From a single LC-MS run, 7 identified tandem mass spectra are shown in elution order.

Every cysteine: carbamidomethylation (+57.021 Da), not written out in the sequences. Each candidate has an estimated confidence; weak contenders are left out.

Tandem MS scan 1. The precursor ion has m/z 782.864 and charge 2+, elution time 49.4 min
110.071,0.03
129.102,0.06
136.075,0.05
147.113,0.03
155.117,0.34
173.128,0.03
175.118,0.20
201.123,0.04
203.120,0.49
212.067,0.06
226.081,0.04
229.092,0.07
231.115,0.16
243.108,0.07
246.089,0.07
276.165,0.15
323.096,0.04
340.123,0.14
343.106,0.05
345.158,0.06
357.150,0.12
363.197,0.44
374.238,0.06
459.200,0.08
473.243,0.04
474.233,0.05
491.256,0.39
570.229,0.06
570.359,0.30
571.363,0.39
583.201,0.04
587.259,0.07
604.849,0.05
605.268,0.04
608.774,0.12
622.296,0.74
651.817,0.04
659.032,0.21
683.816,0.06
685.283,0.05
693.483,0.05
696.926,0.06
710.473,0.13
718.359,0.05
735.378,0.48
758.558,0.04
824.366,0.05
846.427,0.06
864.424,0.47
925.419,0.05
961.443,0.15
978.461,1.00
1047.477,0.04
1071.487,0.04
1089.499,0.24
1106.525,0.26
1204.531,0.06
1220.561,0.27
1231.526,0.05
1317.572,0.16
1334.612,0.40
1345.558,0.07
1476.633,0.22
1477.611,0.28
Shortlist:
  VMNNQNELMQSTR (prob. 0.99)
Calculated mass: 1563.7134 Da
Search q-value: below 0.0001
Precursor neutral mass: 1563.713 Da
Annotated peaks: 978.461 is y8+, 622.296 is y5+, 203.120 is a2+, 735.378 is y6+, 864.424 is y7+, 363.197 is y3+, 1334.612 is y11+, 491.256 is y4+, 1220.561 is y10+, 1106.525 is y9+, 1089.499 is y9-NH3+, 175.118 is y1+, 231.115 is b2+, 1317.572 is y11-NH3+, 961.443 is y8-NH3+, 276.165 is y2+, 357.150 is internal NNQ, 459.200 is b4+, 229.092 is internal NN, 246.089 is internal MN, 243.108 is internal NQ, 587.259 is b5+, 570.229 is b5-NH3+, 345.158 is b3+, 925.419 is b8-H2O+, 474.233 is y4-NH3+, 718.359 is y6-NH3+, 473.243 is y4-H2O+, 605.268 is y5-NH3+

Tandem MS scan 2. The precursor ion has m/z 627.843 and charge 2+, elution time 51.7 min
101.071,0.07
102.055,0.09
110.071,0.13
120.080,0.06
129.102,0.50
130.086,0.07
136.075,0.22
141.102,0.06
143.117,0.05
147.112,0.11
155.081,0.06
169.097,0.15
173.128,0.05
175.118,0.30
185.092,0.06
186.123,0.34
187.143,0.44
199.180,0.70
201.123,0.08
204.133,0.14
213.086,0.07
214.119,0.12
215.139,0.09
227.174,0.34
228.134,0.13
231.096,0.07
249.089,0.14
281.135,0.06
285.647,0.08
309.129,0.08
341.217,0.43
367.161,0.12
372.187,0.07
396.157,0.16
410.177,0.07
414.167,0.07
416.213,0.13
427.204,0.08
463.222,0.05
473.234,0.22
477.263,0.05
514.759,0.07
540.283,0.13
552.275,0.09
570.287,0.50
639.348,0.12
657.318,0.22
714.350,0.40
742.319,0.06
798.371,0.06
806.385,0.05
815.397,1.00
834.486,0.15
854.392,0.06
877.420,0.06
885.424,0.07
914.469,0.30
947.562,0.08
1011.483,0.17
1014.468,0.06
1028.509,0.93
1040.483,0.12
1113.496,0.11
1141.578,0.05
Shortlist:
  IINVTSSLHDR (prob. 0.99)
Calculated mass: 1253.6728 Da
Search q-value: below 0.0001
Precursor neutral mass: 1253.671 Da
Annotated peaks: 815.397 is y7+, 1028.509 is y9+, 199.180 is a2+, 341.217 is b3+, 714.350 is y6+, 186.123 is internal NV-CO, 227.174 is b2+, 175.118 is y1+, 914.469 is y8+, 1011.483 is y9-NH3+, 540.283 is y4+, 228.134 is internal IN, 110.071 is Imm-H, 214.119 is internal NV, 201.123 is internal VT, 427.204 is y3+, 514.759 is y9++, 410.177 is y3-NH3+, 798.371 is y7-NH3+, 173.128 is internal VT-CO

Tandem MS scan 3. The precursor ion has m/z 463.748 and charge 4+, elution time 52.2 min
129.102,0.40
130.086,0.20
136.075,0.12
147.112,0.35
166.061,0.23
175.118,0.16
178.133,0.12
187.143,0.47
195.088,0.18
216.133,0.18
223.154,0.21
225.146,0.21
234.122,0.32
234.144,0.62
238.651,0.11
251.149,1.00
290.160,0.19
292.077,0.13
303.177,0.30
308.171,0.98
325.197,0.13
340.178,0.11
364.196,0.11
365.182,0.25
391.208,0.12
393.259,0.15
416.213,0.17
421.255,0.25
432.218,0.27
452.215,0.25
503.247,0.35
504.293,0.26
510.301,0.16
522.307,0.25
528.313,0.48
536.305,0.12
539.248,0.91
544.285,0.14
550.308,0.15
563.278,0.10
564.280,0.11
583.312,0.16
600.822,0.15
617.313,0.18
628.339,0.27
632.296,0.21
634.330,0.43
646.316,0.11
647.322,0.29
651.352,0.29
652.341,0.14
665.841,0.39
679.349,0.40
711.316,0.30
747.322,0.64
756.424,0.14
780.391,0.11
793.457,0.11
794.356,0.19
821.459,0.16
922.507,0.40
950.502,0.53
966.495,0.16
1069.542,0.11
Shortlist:
  LHGLTPARPQELSSMSK (prob. 0.99)
Calculated mass: 1850.9673 Da
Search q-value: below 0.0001
Precursor neutral mass: 1850.963 Da
Annotated peaks: 251.149 is b2+, 308.171 is b3+, 539.248 is y5+, 234.144 is y2+, 129.102 is y1-H2O+, 679.349 is internal PARPQE, 665.841 is y12++, 147.112 is y1+, 504.293 is b5-H2O+, 452.215 is y4+, 421.255 is b4+, 522.307 is b5+, 365.182 is y3+, 223.154 is a2+, 130.086 is y1-NH3+, 290.160 is b3-H2O+, 195.088 is internal HG, 617.313 is y11++, 216.133 is y2-H2O+, 600.822 is b11++, 393.259 is a4+, 550.308 is internal PARPQ, 325.197 is internal PAR, 536.305 is b10++

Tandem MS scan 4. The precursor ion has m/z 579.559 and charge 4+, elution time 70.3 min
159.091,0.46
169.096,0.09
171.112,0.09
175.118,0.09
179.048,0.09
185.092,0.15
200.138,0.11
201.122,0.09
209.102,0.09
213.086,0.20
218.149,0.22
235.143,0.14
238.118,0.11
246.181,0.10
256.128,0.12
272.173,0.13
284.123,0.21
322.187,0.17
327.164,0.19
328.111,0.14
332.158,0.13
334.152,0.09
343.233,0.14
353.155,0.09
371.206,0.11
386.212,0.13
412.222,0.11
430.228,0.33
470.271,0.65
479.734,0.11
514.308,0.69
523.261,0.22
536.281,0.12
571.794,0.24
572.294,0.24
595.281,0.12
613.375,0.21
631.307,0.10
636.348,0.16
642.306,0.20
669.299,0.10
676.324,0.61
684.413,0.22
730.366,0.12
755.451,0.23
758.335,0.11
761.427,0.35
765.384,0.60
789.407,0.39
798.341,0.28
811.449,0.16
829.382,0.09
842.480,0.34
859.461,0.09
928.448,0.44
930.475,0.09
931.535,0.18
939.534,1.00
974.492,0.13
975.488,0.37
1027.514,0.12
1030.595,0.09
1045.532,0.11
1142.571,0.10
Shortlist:
  AVSHQLEYVYSVPSAAVPNRK (prob. 0.99)
Calculated mass: 2314.2070 Da
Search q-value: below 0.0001
Precursor neutral mass: 2314.207 Da
Annotated peaks: 939.534 is y9+, 514.308 is y4+, 470.271 is y9++, 765.384 is b7+, 928.448 is b8+, 842.480 is y8+, 755.451 is y7+, 523.261 is b5+, 684.413 is y6+, 613.375 is y5+, 327.164 is internal PSAA, 636.348 is b6+, 256.128 is internal PSA, 1027.514 is b9+, 238.118 is internal PSA-H2O, 171.112 is b2+, 353.155 is internal SHQ

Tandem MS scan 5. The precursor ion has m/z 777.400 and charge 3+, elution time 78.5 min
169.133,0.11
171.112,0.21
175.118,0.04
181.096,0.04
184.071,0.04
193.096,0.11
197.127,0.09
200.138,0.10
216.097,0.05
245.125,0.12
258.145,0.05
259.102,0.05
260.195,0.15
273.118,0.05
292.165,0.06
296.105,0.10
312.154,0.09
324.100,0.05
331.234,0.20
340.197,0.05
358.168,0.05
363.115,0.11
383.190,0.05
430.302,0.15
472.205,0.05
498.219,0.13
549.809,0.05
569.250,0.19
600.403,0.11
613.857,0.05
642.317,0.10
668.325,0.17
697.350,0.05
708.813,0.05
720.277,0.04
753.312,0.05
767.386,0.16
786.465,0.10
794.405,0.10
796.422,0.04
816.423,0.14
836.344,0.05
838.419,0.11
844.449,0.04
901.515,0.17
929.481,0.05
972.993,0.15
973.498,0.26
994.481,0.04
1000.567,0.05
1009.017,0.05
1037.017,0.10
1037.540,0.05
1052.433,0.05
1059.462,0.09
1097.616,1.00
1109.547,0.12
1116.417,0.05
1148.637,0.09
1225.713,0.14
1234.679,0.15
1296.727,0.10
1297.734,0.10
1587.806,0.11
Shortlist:
  LGSGASGNVCMAKPVDADAVVAIK (prob. 0.99)
Calculated mass: 2329.1770 Da
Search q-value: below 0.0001
Precursor neutral mass: 2329.178 Da
Annotated peaks: 1097.616 is y11+, 973.498 is y19++ iso1, 171.112 is b2+, 331.234 is y3+, 569.250 is internal PVDADA, 901.515 is y9+, 430.302 is y4+, 972.993 is y19++, 260.195 is y2+, 1225.713 is y12+, 498.219 is internal PVDAD, 600.403 is y6+, 169.133 is internal PV-CO, 363.115 is internal CMA, 1587.806 is y15+, 794.405 is y15++, 786.465 is y8+, 1297.734 is y13+ iso1, 1037.017 is y21++, 1296.727 is y13+, 200.138 is internal AK, 197.127 is internal PV, 312.154 is internal PVD, 216.097 is internal SGA, 273.118 is internal GSGA, 259.102 is internal SGN, 1000.567 is y10+, 258.145 is b3+, 929.481 is y18++, 383.190 is internal PVDA, 358.168 is internal SGNV

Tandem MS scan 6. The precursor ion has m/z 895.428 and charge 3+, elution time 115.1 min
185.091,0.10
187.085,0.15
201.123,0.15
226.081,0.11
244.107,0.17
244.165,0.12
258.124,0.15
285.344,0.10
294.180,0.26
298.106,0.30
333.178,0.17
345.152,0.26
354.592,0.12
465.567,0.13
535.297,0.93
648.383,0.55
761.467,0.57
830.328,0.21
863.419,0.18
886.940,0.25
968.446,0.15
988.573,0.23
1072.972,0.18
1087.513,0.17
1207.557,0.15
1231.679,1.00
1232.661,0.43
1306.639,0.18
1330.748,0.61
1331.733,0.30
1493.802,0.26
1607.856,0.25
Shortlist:
  SAWAGYYDYNYVDQNLIIGPHPK (prob. 0.90)
Calculated mass: 2683.2707 Da
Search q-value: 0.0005
Precursor neutral mass: 2683.262 Da
Annotated peaks: 1231.679 is y11+, 535.297 is y5+, 1330.748 is y12+, 761.467 is y7+, 648.383 is y6+, 1493.802 is y13+, 345.152 is b3+, 1607.856 is y14+, 258.124 is internal AW, 244.165 is y2+

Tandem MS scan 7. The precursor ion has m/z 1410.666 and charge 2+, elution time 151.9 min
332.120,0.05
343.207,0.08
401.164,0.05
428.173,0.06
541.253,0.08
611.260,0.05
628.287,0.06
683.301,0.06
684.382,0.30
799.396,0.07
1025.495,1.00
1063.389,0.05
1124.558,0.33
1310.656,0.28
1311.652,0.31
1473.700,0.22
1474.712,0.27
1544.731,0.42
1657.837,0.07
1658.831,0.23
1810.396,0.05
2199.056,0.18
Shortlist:
  DFSWSPTDNLIAYWVPEDQNVPAR (prob. 0.90)
Calculated mass: 2819.3191 Da
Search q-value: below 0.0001
Precursor neutral mass: 2819.317 Da
Annotated peaks: 1025.495 is y9+, 1544.731 is y13+, 1124.558 is y10+, 1311.652 is y11+ iso1, 684.382 is y6+, 1310.656 is y11+, 1474.712 is y12+ iso1, 1473.700 is y12+, 343.207 is y3+, 1657.837 is y14+, 799.396 is y7+, 428.173 is internal PTDN, 401.164 is internal SPTD, 332.120 is b3-H2O+

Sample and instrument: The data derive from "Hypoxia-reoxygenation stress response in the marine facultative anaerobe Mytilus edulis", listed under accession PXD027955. Organism(s): Mytilus edulis. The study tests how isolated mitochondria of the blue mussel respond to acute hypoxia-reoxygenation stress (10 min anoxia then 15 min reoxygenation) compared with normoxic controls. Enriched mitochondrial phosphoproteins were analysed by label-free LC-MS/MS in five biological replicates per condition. The proteins were cleaved with trypsin. The experiment used Q Exactive as its mass spectrometer.